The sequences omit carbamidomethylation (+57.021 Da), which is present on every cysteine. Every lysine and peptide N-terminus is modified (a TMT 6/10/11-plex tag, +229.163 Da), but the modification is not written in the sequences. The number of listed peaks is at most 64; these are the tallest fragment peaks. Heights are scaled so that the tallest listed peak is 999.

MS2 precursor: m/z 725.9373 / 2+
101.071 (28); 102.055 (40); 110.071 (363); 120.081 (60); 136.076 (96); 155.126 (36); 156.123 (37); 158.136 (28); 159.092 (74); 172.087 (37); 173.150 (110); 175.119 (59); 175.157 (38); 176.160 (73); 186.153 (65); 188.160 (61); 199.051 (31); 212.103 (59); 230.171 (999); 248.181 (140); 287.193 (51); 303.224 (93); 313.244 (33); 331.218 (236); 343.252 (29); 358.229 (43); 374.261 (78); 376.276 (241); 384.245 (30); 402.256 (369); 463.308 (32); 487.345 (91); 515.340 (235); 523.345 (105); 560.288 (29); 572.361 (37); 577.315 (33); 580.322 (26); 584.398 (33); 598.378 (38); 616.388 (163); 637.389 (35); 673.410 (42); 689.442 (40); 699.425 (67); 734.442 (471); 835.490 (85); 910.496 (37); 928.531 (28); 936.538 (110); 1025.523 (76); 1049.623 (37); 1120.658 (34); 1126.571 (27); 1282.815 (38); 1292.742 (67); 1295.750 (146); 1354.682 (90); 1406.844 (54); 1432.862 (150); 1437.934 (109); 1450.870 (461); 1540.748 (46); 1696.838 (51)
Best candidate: TAITTPNFK, probability 99%
Precursor error: +0.2 ppm
Backbone bonds with an ion: 8 of 8
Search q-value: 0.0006
Source protein: Nucleolar and spindle-associated protein 1 (NUSAP1, Q9BXS6)
Protein positions: 178-186
Species: Homo sapiens
Measured neutral mass: 1449.860 Da
Order not shown by the fragments: none
Annotation: 120.08 is Imm-F | 230.17 is tag ion | 303.22 is a(1) | 331.22 is b(1) | 374.26 is a(2) | 376.28 is y(1) | 384.25 is b(2)-H2O | 402.26 is b(2) | 487.35 is a(3) | 515.34 is b(3) | 523.35 is y(2) | 598.38 is b(4)-H2O | 616.39 is b(4) | 637.39 is y(3) | 699.43 is b(5)-H2O | 734.44 is y(4) | 835.49 is y(5) | 928.53 is b(7) | 936.54 is y(6) | 1049.62 is y(7) | 1120.66 is y(8) | 1450.87 is parent

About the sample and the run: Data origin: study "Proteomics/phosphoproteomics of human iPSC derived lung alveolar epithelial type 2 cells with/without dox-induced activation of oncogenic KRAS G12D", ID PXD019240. Biological source: Homo sapiens. Experimental condition: strain: iPSC line with NKX2-1 GFP and SFTPC tdTomato reporters; material: iPSC-derived alveolar epithelial type 2 cells; genotype: doxycycline-inducible KRAS G12D in AAVS1; extract: whole proteome; tmt mix: doxycycline vs vehicle. The proteins underwent trypsin digestion. Instrument for these spectra: Q Exactive HF-X. Note that fragments of known charge are reported as if singly charged.